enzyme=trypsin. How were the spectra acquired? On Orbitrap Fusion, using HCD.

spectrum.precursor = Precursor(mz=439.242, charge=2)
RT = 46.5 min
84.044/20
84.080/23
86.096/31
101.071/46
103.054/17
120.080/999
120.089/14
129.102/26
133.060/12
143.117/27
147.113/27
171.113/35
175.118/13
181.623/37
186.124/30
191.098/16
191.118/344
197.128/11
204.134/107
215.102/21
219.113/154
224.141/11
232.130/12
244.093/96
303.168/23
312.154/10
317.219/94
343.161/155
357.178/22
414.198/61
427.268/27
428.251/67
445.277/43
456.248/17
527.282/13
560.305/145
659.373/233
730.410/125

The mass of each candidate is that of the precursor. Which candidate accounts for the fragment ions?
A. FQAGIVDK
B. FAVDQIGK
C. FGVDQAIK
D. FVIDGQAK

B, peptide FAVDQIGK.

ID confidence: 99%
Ions assigned: [(120.080, "imm F"), (191.118, "a(2)"), (659.373, "y(6)"), (343.161, "internal VDQ"), (219.113, "b(2)"), (560.305, "y(5)"), (730.410, "y(7)"), (204.134, "y(2)"), (244.093, "internal DQ"), (317.219, "y(3)"), (428.251, "y(4)-17"), (414.198, "internal AVDQ"), (101.071, "imm Q"), (445.277, "y(4)"), (171.113, "internal AV"), (86.096, "imm L/I"), (186.124, "y(2)-18"), (427.268, "y(4)-18"), (147.113, "y(1)"), (143.117, "internal AV-28"), (129.102, "y(1)-18"), (84.080, "imm K-17"), (357.178, "internal DQI"), (215.102, "internal VD"), (84.044, "imm Q-17"), (456.248, "internal VDQI")]